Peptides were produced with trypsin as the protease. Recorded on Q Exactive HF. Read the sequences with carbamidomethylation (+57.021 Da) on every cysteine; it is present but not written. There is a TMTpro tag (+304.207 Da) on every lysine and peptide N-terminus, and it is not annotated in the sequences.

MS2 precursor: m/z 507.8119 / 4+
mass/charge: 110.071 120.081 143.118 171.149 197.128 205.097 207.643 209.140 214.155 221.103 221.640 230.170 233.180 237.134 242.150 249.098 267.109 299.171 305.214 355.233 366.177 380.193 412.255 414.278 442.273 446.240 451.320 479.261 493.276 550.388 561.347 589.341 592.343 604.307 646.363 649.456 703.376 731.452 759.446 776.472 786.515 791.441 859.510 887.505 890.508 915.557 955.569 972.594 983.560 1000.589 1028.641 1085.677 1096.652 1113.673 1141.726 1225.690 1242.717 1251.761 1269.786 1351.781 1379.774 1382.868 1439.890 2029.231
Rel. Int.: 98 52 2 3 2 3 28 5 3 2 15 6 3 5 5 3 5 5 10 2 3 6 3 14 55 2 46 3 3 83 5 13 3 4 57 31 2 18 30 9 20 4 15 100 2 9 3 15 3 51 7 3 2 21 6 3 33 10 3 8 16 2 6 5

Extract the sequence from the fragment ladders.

The precursor has m/z 507.8119 and charge 4+, which gives a neutral mass of 2027.218 Da.

Reading the y ions from the C-terminus, with water plus a proton (19.018) as the start:
y1 451.320: +432.302 = K(+304.21)
y2 550.388: +99.068 = V
y3 649.456: +99.068 = V
y4 786.515: +137.059 = H
y5 915.557: +129.042 = E
y6 1028.641: +113.084 = L/I
y7 1141.726: +113.085 = L/I
y8 1269.786: +128.060 = Q
y9 1382.868: +113.082 = L/I
y10 1439.890: +57.022 = G
Going from the last y ion to the whole peptide (MH+): 588.34 = tentatively F + H, after taking off the terminal +304.21, order unknown

b series | from N-terminus | start H+ (1.007):
b1 442.273: +441.266 = H with the terminal +304.21
b2 589.341: +147.068 = F
b3 646.363: +57.022 = G
b4 759.446: +113.083 = L/I
b5 887.505: +128.059 = Q
b6 1000.589: +113.084 = L/I
b7 1113.673: +113.084 = L/I
b8 1242.717: +129.044 = E
b9 1379.774: +137.057 = H
Whole peptide (MH+, less water) minus the last b ion: 630.44 = an unread stretch

The matched peptide is HFGLQILEHVVK, calculated mass 2027.218 Da. Note that the steps do not separate L from I.

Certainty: firm
Explained peaks: 110.07 imm(H), 120.08 imm(F), 205.10 FG internal, 209.14 HV-CO internal, 214.16 LQ-CO internal, 221.64 b(1)²⁺, 237.13 HV internal, 242.15 LQ internal, 249.10 EH-H2O internal, 267.11 EH internal, 299.17 GLQ internal, 305.21 whole tag, 355.23 LQI internal, 366.18 EHV internal, 380.19 LEH internal, 412.26 GLQI internal, 414.28 a(1), 442.27 b(1), 446.24 FGLQ internal, 451.32 y(1), 479.26 LEHV internal, 493.28 ILEH internal, 550.39 y(2), 561.35 a(2), 589.34 b(2), 646.36 b(3), 649.46 y(3), 731.45 a(4), 759.45 b(4), 786.52 y(4), 859.51 a(5), 887.51 b(5), 915.56 y(5), 972.59 a(6), 983.56 b(6)-NH3, 1000.59 b(6), 1028.64 y(6), 1085.68 a(7), 1096.65 b(7)-NH3, 1113.67 b(7), 1141.73 y(7), 1225.69 b(8)-NH3, 1242.72 b(8), 1269.79 y(8), 1351.78 a(9), 1379.77 b(9), 1382.87 y(9), 1439.89 y(10)